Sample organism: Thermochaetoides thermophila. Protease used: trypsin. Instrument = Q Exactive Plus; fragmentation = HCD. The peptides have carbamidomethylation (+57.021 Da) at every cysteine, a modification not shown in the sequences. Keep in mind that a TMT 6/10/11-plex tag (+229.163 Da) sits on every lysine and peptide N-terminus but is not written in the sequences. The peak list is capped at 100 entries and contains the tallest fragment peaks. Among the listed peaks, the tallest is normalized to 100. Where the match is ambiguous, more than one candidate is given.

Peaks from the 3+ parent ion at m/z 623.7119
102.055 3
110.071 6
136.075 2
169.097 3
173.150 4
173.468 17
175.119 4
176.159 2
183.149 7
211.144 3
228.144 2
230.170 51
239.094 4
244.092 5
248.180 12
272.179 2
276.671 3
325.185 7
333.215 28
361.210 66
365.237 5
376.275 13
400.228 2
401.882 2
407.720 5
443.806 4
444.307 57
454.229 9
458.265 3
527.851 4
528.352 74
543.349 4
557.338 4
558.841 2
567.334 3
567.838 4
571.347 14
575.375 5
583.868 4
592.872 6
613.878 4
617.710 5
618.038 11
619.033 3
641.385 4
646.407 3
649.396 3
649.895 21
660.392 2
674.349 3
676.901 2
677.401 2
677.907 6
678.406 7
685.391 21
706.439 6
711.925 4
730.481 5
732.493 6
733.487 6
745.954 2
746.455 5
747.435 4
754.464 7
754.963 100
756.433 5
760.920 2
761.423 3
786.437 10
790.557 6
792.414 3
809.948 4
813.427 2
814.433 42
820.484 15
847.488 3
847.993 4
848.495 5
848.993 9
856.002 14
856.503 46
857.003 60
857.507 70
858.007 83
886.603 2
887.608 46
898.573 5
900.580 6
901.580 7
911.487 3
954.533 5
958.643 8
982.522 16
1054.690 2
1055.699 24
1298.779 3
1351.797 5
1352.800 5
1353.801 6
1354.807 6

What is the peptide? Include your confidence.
{"MPINEPAPGKK": 0.99}

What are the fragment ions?
y1 = 376.275, y3 = 790.557, y4 = 887.608, y4++ = 444.307, y5 = 958.643, y6 = 1055.699, y6++ = 528.352, y7++ = 592.872, y8 = 1298.779, y8++ = 649.895, y9++ = 706.439, y10++ = 754.963, b1 = 361.210, b2 = 458.265, b3 = 571.347, b4 = 685.391, b5 = 814.433, b6 = 911.487, b7 = 982.522, b10++ = 747.435, y7-H2O++ = 583.868, y8-NH3++ = 641.385, y10-H2O++ = 745.954, y10-NH3++ = 746.455, a1 = 333.215, a3 = 543.349, a5 = 786.437, a7 = 954.533, parent-H2O+++ = 617.710, parent-NH3+++ = 618.038, internal PA = 169.097, internal PI-CO = 183.149, internal PI = 211.144, internal NE = 244.092, internal PIN = 325.185, internal PINE = 454.229, immonium E = 102.055, intact tag = 230.170